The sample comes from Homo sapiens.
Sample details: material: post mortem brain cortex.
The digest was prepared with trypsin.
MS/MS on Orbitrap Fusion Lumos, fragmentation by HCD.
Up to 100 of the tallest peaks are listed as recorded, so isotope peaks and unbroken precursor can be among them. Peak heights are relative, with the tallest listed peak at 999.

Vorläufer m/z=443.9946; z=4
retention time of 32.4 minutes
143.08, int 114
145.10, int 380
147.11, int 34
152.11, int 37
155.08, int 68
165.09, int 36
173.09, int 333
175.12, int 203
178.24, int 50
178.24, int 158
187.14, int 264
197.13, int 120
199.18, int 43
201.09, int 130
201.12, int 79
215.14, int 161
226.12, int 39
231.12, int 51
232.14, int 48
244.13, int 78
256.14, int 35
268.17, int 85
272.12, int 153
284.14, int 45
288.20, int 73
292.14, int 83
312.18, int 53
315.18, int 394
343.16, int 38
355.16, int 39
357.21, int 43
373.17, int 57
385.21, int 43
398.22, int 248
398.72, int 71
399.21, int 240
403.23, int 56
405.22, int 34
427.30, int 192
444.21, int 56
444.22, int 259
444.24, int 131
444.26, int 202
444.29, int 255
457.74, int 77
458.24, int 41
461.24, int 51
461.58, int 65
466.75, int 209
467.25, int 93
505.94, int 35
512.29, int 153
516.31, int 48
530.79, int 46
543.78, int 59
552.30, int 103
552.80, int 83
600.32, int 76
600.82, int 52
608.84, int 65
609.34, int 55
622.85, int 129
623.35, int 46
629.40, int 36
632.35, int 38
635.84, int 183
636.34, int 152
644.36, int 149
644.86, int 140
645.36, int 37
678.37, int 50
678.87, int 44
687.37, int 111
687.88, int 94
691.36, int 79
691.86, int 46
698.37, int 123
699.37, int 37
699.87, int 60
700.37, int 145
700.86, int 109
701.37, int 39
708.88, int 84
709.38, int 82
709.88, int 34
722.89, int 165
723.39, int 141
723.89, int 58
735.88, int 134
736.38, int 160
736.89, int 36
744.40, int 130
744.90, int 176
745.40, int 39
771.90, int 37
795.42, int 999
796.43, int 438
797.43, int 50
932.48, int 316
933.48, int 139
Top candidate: ITAAEALK(carb)HPWISHR (high)
Theoretical neutral mass: 1771.9482 Da; Precursor mass error: +0.6 ppm; Bonds covered: 13 of 14; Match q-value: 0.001; Protein match: Calcium/calmodulin-dependent protein kinase type II subunit alpha (CAMK2A, Q9UQM7)
Identified fragments: 175.12 (y1), 312.18 (y2), 399.21 (y3), 512.29 (y4), 698.37 (y5), 795.42 (y6), 398.22 (y6^2+), 932.48 (y7), 466.75 (y7^2+), 552.30 (y8^2+), 608.84 (y9^2+), 644.36 (y10^2+), 708.88 (y11^2+), 744.40 (y12^2+), 215.14 (b2), 357.21 (b4), 457.74 (y7-H2O^2+), 543.78 (y8-NH3^2+), 600.32 (y9-NH3^2+), 635.84 (y10-NH3^2+), 699.87 (y11-H2O^2+), 700.37 (y11-NH3^2+), 735.88 (y12-NH3^2+), 197.13 (b2-H2O), 268.17 (b3-H2O), 187.14 (a2), 143.08 (AA internal), 145.10 (TA-CO internal), 155.08 (TA-H2O internal), 173.09 (TA internal), 201.09 (AE internal), 201.12 (IS internal), 226.12 (TAA-H2O internal), 244.13 (TAA internal), 256.14 (PW-CO internal), 272.12 (AAE internal), 284.14 (PW internal), 343.16 (AAEA internal), 373.17 (TAAE internal), 385.21 (AEAL internal), 398.72 (y6^2+ iso1), 458.24 (y7-H2O^2+ iso1), 467.25 (y7^2+ iso1), 552.80 (y8^2+ iso1), 600.82 (y9-NH3^2+ iso1), 609.34 (y9^2+ iso1), 636.34 (y10-NH3^2+ iso1), 644.86 (y10^2+ iso1), 645.36 (y10^2+ iso2), 699.37 (y5 iso1), 700.86 (y11-NH3^2+ iso1), 701.37 (y11-NH3^2+ iso2), 709.38 (y11^2+ iso1), 709.88 (y11^2+ iso2), 736.38 (y12-NH3^2+ iso1), 736.89 (y12-NH3^2+ iso2), 744.90 (y12^2+ iso1), 745.40 (y12^2+ iso2), 796.43 (y6 iso1), 797.43 (y6 iso2), 933.48 (y7 iso1)